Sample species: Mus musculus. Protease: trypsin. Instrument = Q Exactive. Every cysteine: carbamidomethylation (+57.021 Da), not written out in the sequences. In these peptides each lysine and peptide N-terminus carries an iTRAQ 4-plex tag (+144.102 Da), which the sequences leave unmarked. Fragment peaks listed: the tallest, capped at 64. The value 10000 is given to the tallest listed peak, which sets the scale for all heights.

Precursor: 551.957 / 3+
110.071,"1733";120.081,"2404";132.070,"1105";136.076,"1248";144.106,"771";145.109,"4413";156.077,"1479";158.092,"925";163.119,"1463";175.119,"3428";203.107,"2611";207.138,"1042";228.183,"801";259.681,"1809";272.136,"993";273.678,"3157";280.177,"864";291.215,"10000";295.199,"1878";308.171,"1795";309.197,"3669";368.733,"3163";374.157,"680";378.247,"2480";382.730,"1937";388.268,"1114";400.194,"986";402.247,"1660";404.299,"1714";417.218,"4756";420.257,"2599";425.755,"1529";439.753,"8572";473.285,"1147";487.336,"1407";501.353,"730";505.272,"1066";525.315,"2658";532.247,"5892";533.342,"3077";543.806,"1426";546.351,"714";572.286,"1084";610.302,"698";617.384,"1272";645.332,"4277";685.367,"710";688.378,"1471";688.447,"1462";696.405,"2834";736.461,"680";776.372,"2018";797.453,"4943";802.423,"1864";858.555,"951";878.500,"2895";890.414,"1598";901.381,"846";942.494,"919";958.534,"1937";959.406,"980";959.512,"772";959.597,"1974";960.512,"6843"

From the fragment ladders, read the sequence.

The precursor m/z of 551.957 at charge 3+ translates to a neutral mass of 1652.849 Da.

y series, reading in from the C-terminus, initial value water plus a proton (19.018):
y1 175.119: +156.101 = R
y3 417.218: +242.099 = a gap that may be N + Q (this step gives no order)
y4 532.247: +115.029 = D
y5 645.332: +113.085 = L/I
y6 776.372: +131.040 = M
y7 890.414: +114.042 = N
Delta (MH+ - last y): 763.44 = an unassigned stretch

The b-ion series, read from the N-terminus, with a start of 1.007 (one proton):
b2 546.351: +545.344 = a gap that may be E + K(+144.10), after taking off the terminal +144.10 (this step gives no order)
b3 617.384: +71.033 = A
b5 878.500: +261.116 = a gap that may be F + N (this step gives no order)

Across the two ladders, b 617.384 to the complement of y 890.414: 147.07 = F

What the steps support is (545.344 Da)AFNMLD(242.099 Da)R; they leave the rest open. L stands for leucine or isoleucine, which have the same mass.

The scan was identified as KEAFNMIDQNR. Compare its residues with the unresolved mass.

The gap of 545.344 is [iTRAQ4plex]-K[iTRAQ4plex]E, calculated 545.342.
The gap of 242.099 is QN, calculated 242.102.
Calculated mass 1652.855 Da; observed 1652.849 Da.

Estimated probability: 99%
Assigned peaks: b5^2 at 439.753, y4 at 532.247, y3 at 417.218, tag ion at 145.109, y5 at 645.332, b3^2 at 309.197, y1 at 175.119, b2^2 at 273.678, b5 at 878.500, imm. F at 120.081, y6 at 776.372, b4^2 at 382.730, y7 at 890.414, b3 at 617.384, b6^2 at 505.272, y2-NH3 at 272.136, y3-NH3 at 400.194, y1-NH3 at 158.092, b2 at 546.351